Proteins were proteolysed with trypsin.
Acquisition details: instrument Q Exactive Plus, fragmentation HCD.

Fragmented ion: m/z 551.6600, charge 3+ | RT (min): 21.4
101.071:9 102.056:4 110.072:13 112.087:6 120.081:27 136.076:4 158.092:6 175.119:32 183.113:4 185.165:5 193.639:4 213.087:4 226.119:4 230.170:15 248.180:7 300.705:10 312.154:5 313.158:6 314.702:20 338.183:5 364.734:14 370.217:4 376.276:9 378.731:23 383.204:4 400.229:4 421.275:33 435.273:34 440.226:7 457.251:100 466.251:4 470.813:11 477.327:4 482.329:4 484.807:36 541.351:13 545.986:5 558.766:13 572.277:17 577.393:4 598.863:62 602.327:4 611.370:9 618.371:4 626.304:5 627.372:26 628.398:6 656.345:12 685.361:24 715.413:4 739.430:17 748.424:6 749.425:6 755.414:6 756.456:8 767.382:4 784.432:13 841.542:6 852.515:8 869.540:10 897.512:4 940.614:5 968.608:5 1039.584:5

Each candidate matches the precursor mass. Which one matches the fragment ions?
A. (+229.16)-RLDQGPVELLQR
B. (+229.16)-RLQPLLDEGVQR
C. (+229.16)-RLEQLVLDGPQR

C

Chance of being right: 99%
Identified fragments:
175.119  y1
400.229  y3
457.251  y4
572.277  y5
685.361  y6
784.432  y7
897.512  y8
193.639  b1++
628.398  b3
314.702  b3++
756.456  b4
378.731  b4++
869.540  b5
435.273  b5++
968.608  b6
484.807  b6++
541.351  b7++
598.863  b8++
627.372  b9++
158.092  y1-NH3
383.204  y3-NH3
440.226  y4-NH3
482.329  b2-NH3
611.370  b3-NH3
739.430  b4-NH3
370.217  b4-NH3++
852.515  b5-NH3
618.371  b9-H2O++
841.542  a5
940.614  a6
545.986  parent-NH3+++
226.119  int. PQ
101.071  Q immonium
102.056  E immonium
112.087  R-NH3 immonium
230.170  cleaved tag